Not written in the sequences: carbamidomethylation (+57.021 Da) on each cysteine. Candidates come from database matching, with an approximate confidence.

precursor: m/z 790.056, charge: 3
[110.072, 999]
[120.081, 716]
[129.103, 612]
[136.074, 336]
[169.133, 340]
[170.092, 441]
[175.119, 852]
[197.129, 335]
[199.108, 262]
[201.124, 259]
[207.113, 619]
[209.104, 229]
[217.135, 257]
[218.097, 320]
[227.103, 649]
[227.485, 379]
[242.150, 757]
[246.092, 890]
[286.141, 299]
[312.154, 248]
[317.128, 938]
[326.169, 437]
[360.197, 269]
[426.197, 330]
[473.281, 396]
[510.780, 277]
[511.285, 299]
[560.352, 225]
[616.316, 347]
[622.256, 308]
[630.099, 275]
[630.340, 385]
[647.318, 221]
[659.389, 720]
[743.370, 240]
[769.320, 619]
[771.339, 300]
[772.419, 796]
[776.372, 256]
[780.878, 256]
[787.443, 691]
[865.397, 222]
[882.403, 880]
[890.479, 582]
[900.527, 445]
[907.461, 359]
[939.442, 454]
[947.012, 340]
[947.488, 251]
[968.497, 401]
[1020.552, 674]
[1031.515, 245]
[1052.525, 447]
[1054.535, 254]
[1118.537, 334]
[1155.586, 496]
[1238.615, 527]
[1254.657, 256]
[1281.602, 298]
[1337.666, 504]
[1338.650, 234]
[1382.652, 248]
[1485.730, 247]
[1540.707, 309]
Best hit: NMAIGIDLGTTYSCVGVFQHGK (prob. 90%)
Mods: only the fixed ones
Formula: C103H162N28O32S2
Calculated mass: 2367.1351 Da
Intensity explained: 34%
Order not fixed by the main ion series: N1-M2, I4-L8, G9-T10, C14-V15, G16-V17, F18-K22
What each peak is: 110.072 -> imm(H); 317.128 -> b3; 246.092 -> b2; 772.419 -> y7; 242.150 -> int. AIG; 120.081 -> imm(F); 129.103 -> y1-18; 1337.666 -> b13; 968.497 -> b10-18; 616.316 -> y5; 136.074 -> imm(Y); 1118.537 -> y10; 218.097 -> a2; 1540.707 -> y14; 286.141 -> int. GID; 1281.602 -> y11; 1382.652 -> y12; 1031.515 -> y9
Likely co-fragmented peptide: AHSNPDFLPVDNCLQSVLGQR (3+, m/z 789.72): 175.119 -> y1; 209.104 -> b2; 360.197 -> y3; 473.281 -> y4; 622.256 -> b6; 659.389 -> y6; 787.443 -> y7; 900.527 -> y8

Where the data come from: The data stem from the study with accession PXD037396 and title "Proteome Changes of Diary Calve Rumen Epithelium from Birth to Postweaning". The sample under study is from Bos taurus. Conditions of this sample: strain: Holstein; material: rumen epithelium. The digestion used trypsin. Spectra were acquired by HCD fragmentation; the instrument was Q Exactive HF.